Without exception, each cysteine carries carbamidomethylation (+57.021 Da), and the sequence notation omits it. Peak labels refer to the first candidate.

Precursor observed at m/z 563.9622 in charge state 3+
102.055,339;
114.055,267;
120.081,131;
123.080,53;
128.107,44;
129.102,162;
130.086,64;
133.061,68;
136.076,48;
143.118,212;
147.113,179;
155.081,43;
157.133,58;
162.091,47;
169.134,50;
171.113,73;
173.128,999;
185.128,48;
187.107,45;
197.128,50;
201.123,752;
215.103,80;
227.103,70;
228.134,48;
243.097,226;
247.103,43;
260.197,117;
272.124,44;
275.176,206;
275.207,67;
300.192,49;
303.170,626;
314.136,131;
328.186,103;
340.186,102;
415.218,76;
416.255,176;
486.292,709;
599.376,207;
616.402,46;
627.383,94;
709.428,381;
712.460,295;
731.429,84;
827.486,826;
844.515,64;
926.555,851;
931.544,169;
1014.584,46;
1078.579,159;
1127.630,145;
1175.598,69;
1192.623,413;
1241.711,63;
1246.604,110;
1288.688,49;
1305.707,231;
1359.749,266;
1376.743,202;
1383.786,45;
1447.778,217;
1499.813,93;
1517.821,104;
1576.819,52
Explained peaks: {"y1 +K": 147.113, "y2 +K": 275.207, "y5 +DLI": 616.402, "y6 +D": 731.429, "y7 +L": 844.515, "y8 +S": 931.544, "y9 +M[+15.9949]": 1078.579, "y10 +N": 1192.623, "y11 +L": 1305.707, "y12 +A": 1376.743, "y13 +A": 1447.778, "y14 +E": 1576.819, "b1 +[+42.0106]-A": 114.055, "b2 +E": 243.097, "b3 +A": 314.136, "y1-18": 129.102, "y1-17": 130.086, "y5-17": 599.376, "y5-17(2+)": 300.192, "y7-17": 827.486, "y9-64": 1014.584, "y10-17": 1175.598, "y11-64": 1241.711, "y11-17": 1288.688, "y13-64": 1383.786, "a2": 215.103, "internal EAA": 272.124, "Imm-E": 102.055}
Best match: [+42.0106]-AEAALNM[+15.9949]SLDDLIKK
Match confidence: 0.99
Lower-ranked matches: none in contention
Mods: acetylation on the N-terminus and oxidation on M7; Elemental formula: C72H124N18O26S; Calculated mass: 1688.8655 Da; Mass error: -0.4 ppm; Explained intensity: 38%; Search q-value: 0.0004; Residues whose order the peaks leave open: D11-I13

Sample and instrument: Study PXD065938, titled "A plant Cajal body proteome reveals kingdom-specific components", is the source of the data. This sample is of Nicotiana benthamiana origin. Conditions of this sample: material: leaf nuclear fractions and isolated Cajal bodies; extract: fluorescence-activated sorted nuclei and particles, crosslink reversed; method: label-free, Orbitrap Exploris 480, top20 HCD; pooled peak list. The sample was digested using trypsin. Fragments with a clear isotope pattern were recalculated as singly charged ions.